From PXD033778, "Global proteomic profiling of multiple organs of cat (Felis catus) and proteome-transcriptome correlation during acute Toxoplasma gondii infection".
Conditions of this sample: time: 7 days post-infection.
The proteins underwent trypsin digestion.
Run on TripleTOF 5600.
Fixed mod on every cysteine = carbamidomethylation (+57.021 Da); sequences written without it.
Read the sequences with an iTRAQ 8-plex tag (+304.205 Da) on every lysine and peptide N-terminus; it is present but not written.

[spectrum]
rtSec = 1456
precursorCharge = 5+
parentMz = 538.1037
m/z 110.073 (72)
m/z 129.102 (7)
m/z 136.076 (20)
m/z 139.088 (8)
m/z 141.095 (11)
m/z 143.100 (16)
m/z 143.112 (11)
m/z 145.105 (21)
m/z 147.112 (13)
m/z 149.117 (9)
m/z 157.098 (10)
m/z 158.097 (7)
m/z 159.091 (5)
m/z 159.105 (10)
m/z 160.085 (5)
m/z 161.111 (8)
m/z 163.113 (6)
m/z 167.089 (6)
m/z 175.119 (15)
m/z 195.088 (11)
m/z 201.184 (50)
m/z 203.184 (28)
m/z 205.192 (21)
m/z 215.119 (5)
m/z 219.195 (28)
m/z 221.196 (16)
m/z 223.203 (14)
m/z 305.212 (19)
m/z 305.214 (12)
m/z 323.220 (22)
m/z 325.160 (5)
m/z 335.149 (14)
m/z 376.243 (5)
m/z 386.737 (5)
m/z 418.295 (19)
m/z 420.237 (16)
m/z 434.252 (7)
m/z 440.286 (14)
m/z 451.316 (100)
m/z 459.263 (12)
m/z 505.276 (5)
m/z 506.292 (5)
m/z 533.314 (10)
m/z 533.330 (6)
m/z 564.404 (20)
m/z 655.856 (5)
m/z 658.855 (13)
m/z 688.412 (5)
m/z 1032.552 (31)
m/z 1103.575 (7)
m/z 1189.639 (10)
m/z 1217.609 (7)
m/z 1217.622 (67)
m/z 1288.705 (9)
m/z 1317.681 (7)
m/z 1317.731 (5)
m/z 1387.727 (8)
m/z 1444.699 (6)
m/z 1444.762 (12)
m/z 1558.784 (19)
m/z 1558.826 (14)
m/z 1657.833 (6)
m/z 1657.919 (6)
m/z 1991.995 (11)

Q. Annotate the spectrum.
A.
  451.316 y1 +K
  564.404 y2 +L
  418.295 b1 +I
  459.263 b5²⁺
  1032.552 b6 +D
  1103.575 b7 +A
  1217.622 b8 +N
  658.855 b9²⁺ +V
  1387.727 b10 +A
  1444.762 b11 +G
  1558.784 b12 +N
  1657.833 b13 +V
  688.412 b3-NH3
  1991.995 b17-H2O
  195.088 int(HG)
  110.073 immonium H
  305.212 whole tag

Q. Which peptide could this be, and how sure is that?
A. IMRPDDANVAGNVHGGTILK, 99%

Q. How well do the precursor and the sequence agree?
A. Calculation gives m/z 538.1042, hence an error of -0.9 ppm.

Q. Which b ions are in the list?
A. b1, b5, b6, b7, b8, b9, b10, b11, b12 and b13.